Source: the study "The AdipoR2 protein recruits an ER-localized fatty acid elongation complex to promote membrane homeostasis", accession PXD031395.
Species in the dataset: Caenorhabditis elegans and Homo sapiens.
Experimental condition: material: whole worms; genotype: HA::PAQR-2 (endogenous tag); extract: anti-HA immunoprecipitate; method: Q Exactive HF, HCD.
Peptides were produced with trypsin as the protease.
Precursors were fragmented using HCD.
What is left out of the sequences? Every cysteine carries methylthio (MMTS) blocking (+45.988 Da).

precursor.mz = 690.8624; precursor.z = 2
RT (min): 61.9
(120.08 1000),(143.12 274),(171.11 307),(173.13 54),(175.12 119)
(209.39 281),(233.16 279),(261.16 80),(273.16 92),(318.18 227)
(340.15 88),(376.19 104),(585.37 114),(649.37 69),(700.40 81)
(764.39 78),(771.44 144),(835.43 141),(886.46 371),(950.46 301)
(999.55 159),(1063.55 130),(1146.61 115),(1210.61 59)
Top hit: AVFLDADTM(ox)IIR (secure, 99%)
Elemental formula: C61H101N15O19S
Intensity explained: 89%
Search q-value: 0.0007
Order taken from the database: A1-V2, T8-I11
Peak identities:
120.08 imm. F
143.12 a2
171.11 b2
175.12 y1
233.16 internal FL-CO
261.16 internal FL
318.18 b3
376.19 internal FLD
585.37 y5-CH4SO
649.37 y5
700.40 y6-CH4SO
764.39 y6
771.44 y7-CH4SO
835.43 y7
886.46 y8-CH4SO
950.46 y8
999.55 y9-CH4SO
1063.55 y9
1146.61 y10-CH4SO
1210.61 y10